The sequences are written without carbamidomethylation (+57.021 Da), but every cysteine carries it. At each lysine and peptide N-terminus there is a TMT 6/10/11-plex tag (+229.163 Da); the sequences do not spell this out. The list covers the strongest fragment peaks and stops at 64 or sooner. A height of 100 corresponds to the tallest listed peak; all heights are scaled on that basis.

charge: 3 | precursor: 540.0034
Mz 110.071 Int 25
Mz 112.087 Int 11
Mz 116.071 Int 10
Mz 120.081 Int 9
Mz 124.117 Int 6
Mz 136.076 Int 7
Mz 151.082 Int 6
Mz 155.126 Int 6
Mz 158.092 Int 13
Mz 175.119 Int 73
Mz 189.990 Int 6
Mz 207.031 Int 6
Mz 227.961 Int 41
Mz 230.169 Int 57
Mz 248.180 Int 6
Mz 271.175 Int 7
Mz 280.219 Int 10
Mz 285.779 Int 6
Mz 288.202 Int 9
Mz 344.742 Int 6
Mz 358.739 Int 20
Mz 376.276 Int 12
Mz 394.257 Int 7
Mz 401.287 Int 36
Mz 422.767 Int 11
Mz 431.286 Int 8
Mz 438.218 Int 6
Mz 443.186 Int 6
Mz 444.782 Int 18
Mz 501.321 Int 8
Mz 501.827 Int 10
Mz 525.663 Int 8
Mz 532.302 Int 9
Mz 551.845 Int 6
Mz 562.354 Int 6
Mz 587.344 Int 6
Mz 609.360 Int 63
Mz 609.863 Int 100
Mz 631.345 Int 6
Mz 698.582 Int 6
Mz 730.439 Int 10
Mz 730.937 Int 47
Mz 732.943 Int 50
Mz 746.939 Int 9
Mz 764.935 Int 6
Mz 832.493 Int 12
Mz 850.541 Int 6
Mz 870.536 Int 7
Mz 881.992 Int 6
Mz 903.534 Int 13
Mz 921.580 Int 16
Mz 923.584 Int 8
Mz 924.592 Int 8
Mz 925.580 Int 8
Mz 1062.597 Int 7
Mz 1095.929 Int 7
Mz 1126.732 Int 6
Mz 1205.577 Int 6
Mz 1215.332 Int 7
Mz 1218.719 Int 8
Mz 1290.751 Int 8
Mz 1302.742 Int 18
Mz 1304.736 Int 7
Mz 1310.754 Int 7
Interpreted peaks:
112.087: Imm-R-NH3
158.092: y1-NH3+
175.119: y1+
230.169: whole tag
271.175: y2-NH3+
288.202: y2+
358.739: b2++
394.257: b3++
401.287: y3+
444.782: b4++
501.321: b5++
501.827: b5++ iso1
551.845: b6++
609.360: b7++
730.439: y6+
870.536: b4-H2O+
Suggested sequence: KEATITDLLR 99%
Formula: C66[13C]8H130N16[15N]2O21; Bond coverage: 8 of 9; Source protein: non-specific serine/threonine protein kinase (sti, M9PI41)

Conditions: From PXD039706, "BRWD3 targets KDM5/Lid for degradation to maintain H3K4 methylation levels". The sample analysed here came from Drosophila melanogaster. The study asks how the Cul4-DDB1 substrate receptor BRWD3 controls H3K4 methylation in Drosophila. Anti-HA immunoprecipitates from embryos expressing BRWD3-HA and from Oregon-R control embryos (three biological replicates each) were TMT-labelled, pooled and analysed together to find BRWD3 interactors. Sample conditions: material: embryos; time: 18-24 h after egg laying; extract: anti-HA immunoprecipitation; mixed conditions: BRWD3-HA IP and Oregon-R control IP, 3 replicates each. For digestion, trypsin was used. Tandem mass spectra were obtained on Orbitrap Fusion by means of HCD fragmentation.